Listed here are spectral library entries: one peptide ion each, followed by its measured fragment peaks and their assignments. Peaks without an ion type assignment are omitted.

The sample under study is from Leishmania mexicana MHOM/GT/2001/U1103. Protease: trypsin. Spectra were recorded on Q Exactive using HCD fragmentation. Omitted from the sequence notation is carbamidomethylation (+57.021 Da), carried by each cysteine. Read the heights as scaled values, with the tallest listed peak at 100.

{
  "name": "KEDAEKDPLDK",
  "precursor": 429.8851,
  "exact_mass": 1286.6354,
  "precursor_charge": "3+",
  "MZ": [587.303, 573.252, 472.276, 454.268, 449.727, 444.210, 427.185, 400.175, 373.171, 356.145, 355.163, 326.170, 316.114, 262.139, 258.145, 244.128, 240.134, 236.642],
  "intensity": [21, 18, 100, 7, 7, 20, 18, 7, 14, 19, 15, 50, 8, 91, 23, 26, 36, 8],
  "label": ["y5", "b5", "y4", "y4-H2O", "y8-NH3²⁺", "b4", "b4-NH3", "b7-NH3²⁺", "b3", "b3-NH3", "b3-H2O", "internal-DPL", "internal-EDA", "y2", "b2", "y2-H2O", "b2-H2O", "y4²⁺"]
}
Posterior probability: 0.99

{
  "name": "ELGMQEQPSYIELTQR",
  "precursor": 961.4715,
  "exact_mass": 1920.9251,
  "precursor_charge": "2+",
  "MZ": [1492.740, 1491.743, 1475.719, 1474.716, 1363.685, 1346.663, 1234.647, 1217.618, 1106.584, 1088.578, 1009.530, 922.502, 759.434, 670.284, 646.353, 590.278, 541.244, 517.310, 446.167, 430.211, 413.184, 404.226, 386.167, 368.156, 348.155, 317.127, 303.177, 300.155, 282.145, 260.107, 258.108, 243.133, 240.098, 225.123, 215.139, 189.070],
  "intensity": [10, 7, 6, 5, 20, 4, 16, 9, 100, 6, 9, 6, 11, 5, 16, 5, 7, 15, 5, 4, 9, 9, 6, 8, 4, 7, 5, 17, 4, 8, 14, 5, 8, 19, 11, 6],
  "label": ["y12 iso1", "y12", "y12-NH3 iso1", "y12-NH3", "y11", "y11-NH3", "y10", "y10-NH3", "y9", "y9-H2O", "y8", "y7", "y6", "b6-H2O", "y5", "internal-PSYIE", "b5-H2O", "y4", "internal-GMQE", "internal-LGMQ", "b4-H2O", "y3", "internal-QEQ", "internal-QEQ-H2O", "internal-PSY", "internal-GMQ", "y2", "b3", "b3-H2O", "internal-MQ", "internal-QE", "b2", "internal-QE-H2O", "b2-H2O", "a2", "internal-GM"]
}
Posterior probability: 0.99

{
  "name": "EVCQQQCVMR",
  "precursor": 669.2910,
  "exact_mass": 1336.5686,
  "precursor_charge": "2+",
  "MZ": [1109.463, 1092.433, 949.433, 932.402, 821.375, 804.344, 693.314, 676.290, 565.258, 545.209, 499.198, 417.152, 405.231, 371.138, 306.158, 289.133, 289.096, 260.105, 257.124, 211.107, 201.123],
  "intensity": [77, 14, 73, 36, 100, 32, 80, 26, 60, 6, 7, 21, 29, 31, 60, 23, 52, 6, 7, 16, 82],
  "label": ["y8", "y8-NH3", "y7", "y7-NH3", "y6", "y6-NH3", "y5", "y5-NH3", "y4", "internal-CQQQ", "b4-H2O", "internal-CQQ", "y3", "b3-H2O", "y2", "y2-NH3", "internal-CQ", "internal-VC", "internal-QQ", "b2-H2O", "a2"]
}
Posterior probability: 0.99

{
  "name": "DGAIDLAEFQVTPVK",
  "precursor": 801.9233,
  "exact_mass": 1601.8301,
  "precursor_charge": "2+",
  "MZ": [1246.669, 1131.646, 1018.557, 947.517, 929.508, 818.478, 671.408, 654.381, 543.346, 525.338, 476.214, 472.203, 454.191, 444.281, 444.209, 429.198, 426.269, 405.177, 387.166, 375.202, 357.176, 348.156, 343.234, 342.202, 329.181, 300.155, 298.176, 276.134, 246.181, 244.093, 229.118, 228.134, 226.082, 216.098, 201.123, 201.087, 199.107, 197.129, 185.128, 183.113],
  "intensity": [28, 13, 33, 19, 4, 17, 5, 5, 10, 3, 5, 17, 7, 44, 6, 13, 5, 8, 8, 4, 14, 4, 67, 4, 10, 19, 7, 19, 8, 100, 20, 4, 4, 14, 15, 10, 5, 11, 6, 4],
  "label": ["y11", "y10", "y9", "y8", "y8-H2O", "y7", "y6", "y6-NH3", "y5", "y5-H2O", "internal-AEFQ", "b5", "b5-H2O", "y4", "a5", "internal-DLAE", "y4-H2O", "internal-EFQ", "internal-EFQ-H2O", "internal-FQV", "b4", "internal-AEF", "y3", "internal-IDL", "a4", "internal-AID", "internal-VTP", "internal-FQ", "y2", "b3", "internal-ID", "internal-QV", "b3-H2O", "a3", "internal-VT", "internal-AE", "internal-TP", "internal-PV", "internal-AI", "internal-VT-H2O"]
}
Posterior probability: 0.99